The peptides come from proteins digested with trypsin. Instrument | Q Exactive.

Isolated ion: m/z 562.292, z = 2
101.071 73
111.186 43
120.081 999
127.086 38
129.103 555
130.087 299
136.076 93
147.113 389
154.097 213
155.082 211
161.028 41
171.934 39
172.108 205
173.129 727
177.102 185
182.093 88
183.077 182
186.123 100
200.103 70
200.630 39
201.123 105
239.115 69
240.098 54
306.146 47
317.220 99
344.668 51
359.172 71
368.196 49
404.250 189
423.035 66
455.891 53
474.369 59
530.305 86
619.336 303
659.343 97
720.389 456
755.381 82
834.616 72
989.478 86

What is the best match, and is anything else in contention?
QAGFTGSASGIK, near certain, 99%

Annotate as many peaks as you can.
F immonium 120.081; y1-H2O 129.103; y8 720.389; y1 147.113; y7 619.336; y1-NH3 130.087; a2 172.108; y4 404.250; b2-NH3 183.077; y3 317.220; b2-H2O 182.093; a1 101.071; b2 200.103; b3-H2O 239.115; b3-NH3 240.098; GFT internal 306.146

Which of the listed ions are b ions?
b2.

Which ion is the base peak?
The ion F immonium gives the peak at m/z 120.081; it corresponds to the immonium ion of phenylalanine.

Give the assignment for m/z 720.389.
The ion y8 accounts for m/z 720.389: the last 8 residues (TGSASGIK), charge 1+.